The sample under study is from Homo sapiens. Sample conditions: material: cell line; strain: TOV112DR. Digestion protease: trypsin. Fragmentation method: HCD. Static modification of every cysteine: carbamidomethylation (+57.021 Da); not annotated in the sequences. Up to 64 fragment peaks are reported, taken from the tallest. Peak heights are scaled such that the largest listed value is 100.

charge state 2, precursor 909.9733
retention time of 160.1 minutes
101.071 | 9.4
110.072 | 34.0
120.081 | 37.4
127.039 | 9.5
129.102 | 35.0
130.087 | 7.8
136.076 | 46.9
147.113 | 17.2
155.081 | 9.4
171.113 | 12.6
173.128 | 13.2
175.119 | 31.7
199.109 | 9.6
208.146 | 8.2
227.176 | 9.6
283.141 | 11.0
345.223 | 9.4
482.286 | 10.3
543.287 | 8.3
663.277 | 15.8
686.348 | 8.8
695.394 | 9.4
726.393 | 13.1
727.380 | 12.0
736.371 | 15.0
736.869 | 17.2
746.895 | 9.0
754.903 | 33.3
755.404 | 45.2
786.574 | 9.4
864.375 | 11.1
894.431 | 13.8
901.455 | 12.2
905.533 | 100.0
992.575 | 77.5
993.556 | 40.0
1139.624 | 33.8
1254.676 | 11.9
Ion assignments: 175.119 y1 +R, 345.223 y3 +VA, 482.286 y4 +H, 695.394 y6 +VN, 905.533 y8 +PI, 992.575 y9 +S, 1139.624 y10 +F, 726.393 y13^2 +PTN, 754.903 y14^2 +G, 663.277 b6-NH3, 283.141 a2, 901.455 precursor-NH3^2, 155.081 internal GP, 171.113 internal VA, 199.109 internal PT, 110.072 Imm-H, 120.081 Imm-F, 136.076 Imm-Y, 755.404 y14^2 iso1
Assignment: FYGPTNFSPIVNHVAR
Match probability: 99%
Formula: C85H123N23O22; Precursor mass error: +5.9 ppm; Explained intensity: 67%; Bond coverage: 9 of 15; Source protein: Copine-2 (CPNE2, Q96FN4); Location: 407-422; Order not shown by the fragments: F1-Y2, P4-N6, P9-I10, V11-N12, V14-A15